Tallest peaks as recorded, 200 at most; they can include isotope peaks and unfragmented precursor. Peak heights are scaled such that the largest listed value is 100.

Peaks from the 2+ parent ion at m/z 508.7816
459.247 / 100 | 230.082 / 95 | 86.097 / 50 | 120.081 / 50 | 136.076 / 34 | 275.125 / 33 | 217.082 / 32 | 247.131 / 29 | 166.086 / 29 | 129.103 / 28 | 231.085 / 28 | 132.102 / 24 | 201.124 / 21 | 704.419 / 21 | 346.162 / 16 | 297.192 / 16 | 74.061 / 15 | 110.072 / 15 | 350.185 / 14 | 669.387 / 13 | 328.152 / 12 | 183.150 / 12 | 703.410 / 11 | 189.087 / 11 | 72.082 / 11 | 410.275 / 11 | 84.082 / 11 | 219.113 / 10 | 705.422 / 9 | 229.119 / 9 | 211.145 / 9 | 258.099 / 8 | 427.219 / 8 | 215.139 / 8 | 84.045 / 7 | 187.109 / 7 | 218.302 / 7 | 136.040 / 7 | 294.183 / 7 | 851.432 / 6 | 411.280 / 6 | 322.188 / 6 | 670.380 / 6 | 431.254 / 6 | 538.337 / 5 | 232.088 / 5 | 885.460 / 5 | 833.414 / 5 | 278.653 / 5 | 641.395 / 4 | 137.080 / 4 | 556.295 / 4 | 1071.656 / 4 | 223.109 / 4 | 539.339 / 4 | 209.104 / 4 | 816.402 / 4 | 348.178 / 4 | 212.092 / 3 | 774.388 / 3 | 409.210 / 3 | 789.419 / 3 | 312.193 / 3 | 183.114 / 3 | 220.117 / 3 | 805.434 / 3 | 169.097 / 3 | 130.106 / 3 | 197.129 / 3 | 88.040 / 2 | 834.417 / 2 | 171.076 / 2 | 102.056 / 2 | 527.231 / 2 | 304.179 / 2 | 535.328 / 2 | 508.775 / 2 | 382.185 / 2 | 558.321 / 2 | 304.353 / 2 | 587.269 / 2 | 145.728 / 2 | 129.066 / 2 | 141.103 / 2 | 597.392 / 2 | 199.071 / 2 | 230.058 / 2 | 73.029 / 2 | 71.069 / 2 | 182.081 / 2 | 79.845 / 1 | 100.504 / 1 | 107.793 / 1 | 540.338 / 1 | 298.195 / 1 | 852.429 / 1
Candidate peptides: {"HHALPITDL": 0.99}
Calculated mass: 1015.5451 Da
Matched intensity: 36%
Bonds covered: 7 of 8
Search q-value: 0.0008
Protein match: WD repeat-containing protein 18 (WDR18, Q9BV38)
Protein positions: 170-178
Fragment annotation: 132.102 = y1; 247.131 = y2; 348.178 = y3; 558.321 = y5; 275.125 = b2; 346.162 = b3; 459.247 = b4; 556.295 = b5; 278.653 = b5++; 669.387 = b6; 885.460 = b8; 229.119 = y2-H2O; 328.152 = b3-H2O; 431.254 = a4; 294.183 = int. PIT-H2O; 312.193 = int. PIT; 322.188 = int. HAL; 427.219 = int. PITD; 74.061 = imm(T); 86.097 = imm(L/I); 88.040 = imm(D); 110.072 = imm(H)

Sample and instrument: The sample comes from Homo sapiens. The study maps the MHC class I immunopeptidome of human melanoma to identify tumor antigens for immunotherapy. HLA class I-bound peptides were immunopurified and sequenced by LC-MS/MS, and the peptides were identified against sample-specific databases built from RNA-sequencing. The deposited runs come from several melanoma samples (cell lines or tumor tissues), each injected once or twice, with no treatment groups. The sample: extract: MHC class I immunoprecipitated peptides. The experiment did not involve protease digestion of the sample. Instrument: orbitrap.